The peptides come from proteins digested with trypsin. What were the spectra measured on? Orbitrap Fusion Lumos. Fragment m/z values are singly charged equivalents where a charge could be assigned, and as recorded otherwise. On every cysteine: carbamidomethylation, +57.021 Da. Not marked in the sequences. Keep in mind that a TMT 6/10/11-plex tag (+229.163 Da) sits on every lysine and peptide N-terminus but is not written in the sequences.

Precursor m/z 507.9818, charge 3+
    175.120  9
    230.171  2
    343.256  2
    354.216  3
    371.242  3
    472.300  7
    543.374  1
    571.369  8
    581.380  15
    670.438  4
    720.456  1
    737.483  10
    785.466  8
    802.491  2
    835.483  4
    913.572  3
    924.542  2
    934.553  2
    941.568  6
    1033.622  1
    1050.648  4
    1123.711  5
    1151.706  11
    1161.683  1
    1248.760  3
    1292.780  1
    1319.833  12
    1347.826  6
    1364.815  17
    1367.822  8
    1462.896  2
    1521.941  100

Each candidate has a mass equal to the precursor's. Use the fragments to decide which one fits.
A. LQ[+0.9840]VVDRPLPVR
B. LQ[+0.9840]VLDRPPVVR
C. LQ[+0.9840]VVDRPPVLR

Candidate A: LQ[+0.9840]VVDRPLPVR.

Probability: 99%
Fragment matches:
* 175.12 = y1+
* 230.17 = intact tag
* 343.26 = b1+
* 354.22 = y3-NH3+
* 371.24 = y3+
* 472.30 = b2+
* 543.37 = a3+
* 571.37 = b3+
* 581.38 = y5+
* 670.44 = b4+
* 720.46 = y6-NH3+
* 737.48 = y6+
* 785.47 = b5+
* 835.48 = y7-NH3+
* 913.57 = a6+
* 924.54 = b6-NH3+
* 934.55 = y8-NH3+
* 941.57 = b6+
* 1033.62 = y9-NH3+
* 1050.65 = y9+
* 1123.71 = a8+
* 1151.71 = b8+
* 1161.68 = y10-H2O+
* 1248.76 = b9+
* 1319.83 = a10+
* 1347.83 = b10+
* 1521.94 = precursor+